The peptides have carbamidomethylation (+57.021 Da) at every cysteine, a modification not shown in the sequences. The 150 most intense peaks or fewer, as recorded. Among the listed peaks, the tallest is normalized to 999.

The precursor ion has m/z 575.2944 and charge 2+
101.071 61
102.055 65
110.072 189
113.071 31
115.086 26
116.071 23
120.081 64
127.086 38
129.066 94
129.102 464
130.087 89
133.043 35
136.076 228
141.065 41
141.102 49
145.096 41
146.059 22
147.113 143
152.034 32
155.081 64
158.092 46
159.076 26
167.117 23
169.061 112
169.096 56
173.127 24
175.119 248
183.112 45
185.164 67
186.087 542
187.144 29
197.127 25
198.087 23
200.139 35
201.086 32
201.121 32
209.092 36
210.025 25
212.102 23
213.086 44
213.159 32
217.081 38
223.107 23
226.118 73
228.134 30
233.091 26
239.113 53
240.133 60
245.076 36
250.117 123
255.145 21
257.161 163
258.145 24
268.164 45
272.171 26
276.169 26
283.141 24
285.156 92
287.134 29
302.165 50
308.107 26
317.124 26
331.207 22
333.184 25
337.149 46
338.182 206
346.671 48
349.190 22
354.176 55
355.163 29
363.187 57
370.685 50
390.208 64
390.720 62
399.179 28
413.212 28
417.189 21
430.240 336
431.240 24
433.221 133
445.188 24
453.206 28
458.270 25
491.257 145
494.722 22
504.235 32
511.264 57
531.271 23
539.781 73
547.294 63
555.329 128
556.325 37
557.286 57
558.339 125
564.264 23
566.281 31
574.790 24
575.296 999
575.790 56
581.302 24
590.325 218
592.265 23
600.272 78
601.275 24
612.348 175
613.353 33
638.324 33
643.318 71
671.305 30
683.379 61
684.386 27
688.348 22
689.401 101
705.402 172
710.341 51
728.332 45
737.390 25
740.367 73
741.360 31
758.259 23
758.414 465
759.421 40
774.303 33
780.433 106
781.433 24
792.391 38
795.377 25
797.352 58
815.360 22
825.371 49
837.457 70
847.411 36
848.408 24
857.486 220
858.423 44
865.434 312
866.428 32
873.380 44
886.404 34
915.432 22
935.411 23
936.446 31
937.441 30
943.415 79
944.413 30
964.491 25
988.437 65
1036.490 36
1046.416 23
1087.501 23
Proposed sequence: AGGVCFKPGTR
Probability correct: 99%
Molecular formula: C49H80N16O14S
Calculated mass: 1148.5761 Da
Explained intensity: 34%
Backbone bonds with an ion: 10 of 10
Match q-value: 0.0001
Measured neutral mass: 1148.574 Da
Explained peaks:
ion	m/z
a2	101.071
imm(F)	120.081
b2	129.066
imm(C(cam))	133.043
a3	158.092
y1	175.119
b3	186.087
a4	257.161
y2	276.169
b4	285.156
y3	333.184
y4-17	413.212
a5	417.189
y4	430.240
y4 M+1	431.240
y7(2+)	433.221
b5	445.188
y9(2+)	511.264
y10-17(2+)	531.271
y10(2+)	539.781
y5	558.339
precursor(2+)	575.296
y6	705.402
y7	865.434
y8	964.491
Likely interfering peptide: ITHTGQVYDEKDYR [z=3] - y2 338.182, y3 453.206, y4 581.302, b6 638.324, b7 737.390, y6 825.371, y7 988.437, y8 1087.501

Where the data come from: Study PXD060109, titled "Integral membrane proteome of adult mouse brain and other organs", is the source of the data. Sample from Mus musculus. The sample: genotype: wild type; material: intestine; extract: integral membrane fraction (carbonate-extracted); time: adult. Proteolysis: trypsin.